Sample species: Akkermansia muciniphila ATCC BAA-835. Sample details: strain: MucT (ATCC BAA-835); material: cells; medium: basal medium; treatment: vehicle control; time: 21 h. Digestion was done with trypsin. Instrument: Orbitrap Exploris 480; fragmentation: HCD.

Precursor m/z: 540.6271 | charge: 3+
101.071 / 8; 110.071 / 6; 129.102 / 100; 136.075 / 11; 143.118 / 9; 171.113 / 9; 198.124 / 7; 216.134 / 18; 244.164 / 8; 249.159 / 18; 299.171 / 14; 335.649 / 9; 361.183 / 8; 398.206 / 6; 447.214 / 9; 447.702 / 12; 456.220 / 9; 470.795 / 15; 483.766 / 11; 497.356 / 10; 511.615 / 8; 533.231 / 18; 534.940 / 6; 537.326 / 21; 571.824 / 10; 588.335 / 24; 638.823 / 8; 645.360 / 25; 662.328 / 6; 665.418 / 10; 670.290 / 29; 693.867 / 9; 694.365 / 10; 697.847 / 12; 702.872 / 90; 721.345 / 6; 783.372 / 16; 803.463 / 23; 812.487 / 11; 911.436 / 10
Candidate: SKDFSDKFKHRPK (0.99)
Mods: none
Monoisotopic mass: 1618.8580 Da
Precursor mass error: +0.9 ppm
Bond coverage: 9 of 12
From protein: Beta-hexosaminidase Amuc_2136 (Amuc_2136, B2UPR7)
Taxon: Akkermansia muciniphila
Fragment annotation:
* 110.07 = immonium H
* 129.10 = y1-H2O
* 198.12 = b2-H2O
* 216.13 = b2
* 244.16 = y2
* 470.80 = y7++
* 511.62 = y12+++
* 537.33 = y4
* 571.82 = y9++
* 645.36 = y10++
* 665.42 = y5
* 693.87 = y11-H2O++
* 694.37 = y11-NH3++
* 702.87 = y11++
* 812.49 = y6